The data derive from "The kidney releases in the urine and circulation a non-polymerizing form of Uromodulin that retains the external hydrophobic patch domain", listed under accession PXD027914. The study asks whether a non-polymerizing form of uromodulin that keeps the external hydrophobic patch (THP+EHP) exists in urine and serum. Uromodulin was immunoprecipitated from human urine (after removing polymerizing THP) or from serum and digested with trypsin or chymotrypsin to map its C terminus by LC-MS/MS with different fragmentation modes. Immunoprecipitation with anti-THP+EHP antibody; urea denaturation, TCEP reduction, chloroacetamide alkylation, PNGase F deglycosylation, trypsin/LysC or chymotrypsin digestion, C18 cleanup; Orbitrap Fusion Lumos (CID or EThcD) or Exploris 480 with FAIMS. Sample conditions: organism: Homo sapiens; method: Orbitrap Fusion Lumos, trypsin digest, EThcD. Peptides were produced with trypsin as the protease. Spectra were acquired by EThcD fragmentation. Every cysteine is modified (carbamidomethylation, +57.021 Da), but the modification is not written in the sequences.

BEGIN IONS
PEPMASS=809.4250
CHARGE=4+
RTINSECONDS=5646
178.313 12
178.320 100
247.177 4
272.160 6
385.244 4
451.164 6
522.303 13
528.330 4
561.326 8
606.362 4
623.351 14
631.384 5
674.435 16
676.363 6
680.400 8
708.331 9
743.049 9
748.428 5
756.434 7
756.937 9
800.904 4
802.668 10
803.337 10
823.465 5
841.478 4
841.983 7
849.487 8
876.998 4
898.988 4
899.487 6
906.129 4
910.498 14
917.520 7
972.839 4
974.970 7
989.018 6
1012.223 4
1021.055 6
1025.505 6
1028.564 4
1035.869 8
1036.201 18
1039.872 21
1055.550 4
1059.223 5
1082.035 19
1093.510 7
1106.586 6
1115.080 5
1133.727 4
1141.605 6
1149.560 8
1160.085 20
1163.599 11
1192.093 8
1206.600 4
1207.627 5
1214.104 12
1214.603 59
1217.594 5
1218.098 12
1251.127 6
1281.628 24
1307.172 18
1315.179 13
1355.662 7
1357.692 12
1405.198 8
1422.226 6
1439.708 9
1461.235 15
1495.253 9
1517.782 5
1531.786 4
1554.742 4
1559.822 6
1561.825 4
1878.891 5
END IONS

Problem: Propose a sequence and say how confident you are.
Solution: TKFQTLSSDGNAATDVSHATIRDQFVLLAK (secure)

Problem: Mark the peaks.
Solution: 247.177 = c2; 522.303 = c4; 561.326 = z15^3; 623.351 = c5; 674.435 = z6; 748.428 = z13^2; 756.434 = y13^2; 756.937 = y13^2 13C; 823.465 = c7; 841.478 = z15^2; 841.983 = z15^2 13C; 849.487 = y15^2; 898.988 = z16^2; 899.487 = z16^2 13C; 910.498 = c8; 917.520 = z8; 974.970 = c19^2; 1028.564 = y19^2; 1035.869 = c29^3; 1036.201 = c29^3 13C; 1039.872 = z29^3; 1082.035 = c21^2; 1160.085 = c22^2; 1163.599 = z22^2; 1206.600 = y23-17^2; 1217.594 = c23^2; 1218.098 = c23^2 13C; 1281.628 = c24^2; 1307.172 = z25^2; 1315.179 = y25^2; 1357.692 = z26^2; 1439.708 = c14; 1461.235 = c27^2; 1495.253 = z28^2; 1517.782 = c28^2; 1554.742 = c15

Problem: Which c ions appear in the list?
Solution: c2, c4, c5, c7, c8, c14, c15, c19, c21, c22, c23, c24, c27, c28 and c29.

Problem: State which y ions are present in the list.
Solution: y13, y15, y19 and y25.

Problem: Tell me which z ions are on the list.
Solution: z6, z8, z13, z15, z16, z22, z25, z26, z28 and z29.

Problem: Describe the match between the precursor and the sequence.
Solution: Calculated m/z 809.4243 implies an error of +0.9 ppm.